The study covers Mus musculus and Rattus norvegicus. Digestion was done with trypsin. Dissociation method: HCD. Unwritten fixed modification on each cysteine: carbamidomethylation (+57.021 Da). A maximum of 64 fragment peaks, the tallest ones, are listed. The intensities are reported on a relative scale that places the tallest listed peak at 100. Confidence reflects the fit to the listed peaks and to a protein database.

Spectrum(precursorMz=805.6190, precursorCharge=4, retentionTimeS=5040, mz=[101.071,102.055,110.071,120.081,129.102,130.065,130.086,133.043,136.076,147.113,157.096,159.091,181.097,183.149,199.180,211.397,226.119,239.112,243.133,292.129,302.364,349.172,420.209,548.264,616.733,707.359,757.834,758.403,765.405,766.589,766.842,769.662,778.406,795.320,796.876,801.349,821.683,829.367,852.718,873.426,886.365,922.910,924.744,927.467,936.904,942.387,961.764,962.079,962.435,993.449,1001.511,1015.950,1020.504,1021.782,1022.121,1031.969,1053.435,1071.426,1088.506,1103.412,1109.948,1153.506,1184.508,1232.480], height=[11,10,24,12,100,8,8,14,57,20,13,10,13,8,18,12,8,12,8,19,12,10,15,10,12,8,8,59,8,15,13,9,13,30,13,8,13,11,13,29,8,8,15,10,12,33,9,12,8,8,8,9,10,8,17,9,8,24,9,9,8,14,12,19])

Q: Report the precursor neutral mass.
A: Evaluating 4 × (m/z − 1.00728) gives 3218.447 Da.

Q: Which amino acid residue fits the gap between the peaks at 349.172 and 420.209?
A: Subtraction gives 71.037, which matches the residue mass of alanine (A) (71.037).

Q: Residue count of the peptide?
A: It has 28 residues.

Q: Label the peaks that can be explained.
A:
101.071  immonium Q
102.055  immonium E
110.071  immonium H
120.081  immonium F
129.102  a2
130.086  y1-17
133.043  immonium C(cam)
136.076  immonium Y
147.113  y1
157.096  b2
159.091  immonium W
292.129  int YQ
349.172  y3
420.209  y4
548.264  y5
758.403  y7
766.589  y26^4
766.842  y26^4 M+1
801.349  b7
829.367  b14^2
852.718  y22^3
873.426  y8
924.744  y24^3
936.904  b17^2
1001.511  y9
1021.782  y26^3
1022.121  y26^3 M+1
1109.948  b19^2
1153.506  y20^2

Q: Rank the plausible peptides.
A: GVYQSEHLFESDHQSGAWCKDPLQASDK
Certainty: 0.99